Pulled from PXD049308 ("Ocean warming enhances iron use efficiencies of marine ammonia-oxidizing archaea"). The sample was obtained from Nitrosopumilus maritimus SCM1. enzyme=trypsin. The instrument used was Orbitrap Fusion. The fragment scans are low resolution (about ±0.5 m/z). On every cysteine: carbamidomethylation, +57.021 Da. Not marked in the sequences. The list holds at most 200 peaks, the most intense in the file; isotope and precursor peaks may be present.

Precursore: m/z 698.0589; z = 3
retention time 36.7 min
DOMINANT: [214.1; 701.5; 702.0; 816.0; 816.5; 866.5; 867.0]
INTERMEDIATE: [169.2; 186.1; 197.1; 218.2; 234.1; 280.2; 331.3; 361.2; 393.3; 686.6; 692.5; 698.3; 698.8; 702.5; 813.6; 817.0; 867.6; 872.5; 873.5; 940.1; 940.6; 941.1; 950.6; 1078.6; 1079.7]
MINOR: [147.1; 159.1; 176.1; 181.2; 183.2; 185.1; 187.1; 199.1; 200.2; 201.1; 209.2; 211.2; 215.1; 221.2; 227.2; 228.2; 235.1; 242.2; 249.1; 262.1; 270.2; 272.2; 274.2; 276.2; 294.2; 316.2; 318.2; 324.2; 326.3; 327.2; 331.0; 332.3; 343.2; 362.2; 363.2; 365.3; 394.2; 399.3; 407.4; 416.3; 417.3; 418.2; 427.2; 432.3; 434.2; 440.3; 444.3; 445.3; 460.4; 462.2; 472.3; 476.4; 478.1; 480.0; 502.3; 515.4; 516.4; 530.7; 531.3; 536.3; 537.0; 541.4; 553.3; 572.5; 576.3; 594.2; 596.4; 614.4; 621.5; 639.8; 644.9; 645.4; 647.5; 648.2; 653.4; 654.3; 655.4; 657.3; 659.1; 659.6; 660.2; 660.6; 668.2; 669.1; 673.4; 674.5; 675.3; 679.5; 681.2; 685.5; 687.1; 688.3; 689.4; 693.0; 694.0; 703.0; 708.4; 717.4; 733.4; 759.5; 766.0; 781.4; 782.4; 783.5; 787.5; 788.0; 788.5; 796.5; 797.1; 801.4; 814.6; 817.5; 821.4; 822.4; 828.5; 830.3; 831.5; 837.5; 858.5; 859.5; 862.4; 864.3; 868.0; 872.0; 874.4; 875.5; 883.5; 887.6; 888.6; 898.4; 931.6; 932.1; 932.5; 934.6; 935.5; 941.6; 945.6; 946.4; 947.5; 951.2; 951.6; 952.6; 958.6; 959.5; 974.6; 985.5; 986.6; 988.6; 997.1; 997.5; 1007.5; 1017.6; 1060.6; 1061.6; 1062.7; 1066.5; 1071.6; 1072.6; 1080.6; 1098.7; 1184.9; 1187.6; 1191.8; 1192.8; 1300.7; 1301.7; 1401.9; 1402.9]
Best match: VNFTGGDPLIQHQAVALLAK
Certainty: 99%
Theoretical neutral mass: 2091.1477 Da
Intensity explained: 34%
Bonds covered: 17 of 19
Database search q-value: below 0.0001
Matched peaks: 147.1 is y1 | 218.2 is y2 | 331.3 is y3 | 444.3 is y4 | 515.4 is y5 | 614.4 is y6 | 685.5 is y7 | 813.6 is y8 | 950.6 is y9 | 1078.6 is y10 | 1191.8 is y11 | 1401.9 is y13 | 701.5 is y13++ | 787.5 is y15++ | 816.0 is y16++ | 866.5 is y17++ | 940.1 is y18++ | 214.1 is b2 | 361.2 is b3 | 462.2 is b4 | 576.3 is b6 | 1061.6 is y10-NH3 | 197.1 is b2-NH3 | 445.3 is b4-NH3 | 883.5 is b9-H2O | 872.5 is b17-H2O++ | 186.1 is a2 | 596.4 is y11++ or y6-H2O | 997.5 is y19++ or b10-NH3 | 362.2 is b3 13C | 814.6 is y8 13C | 1062.7 is y10-NH3 13C | 1079.7 is y10 13C | 1192.8 is y11 13C | 1402.9 is y13 13C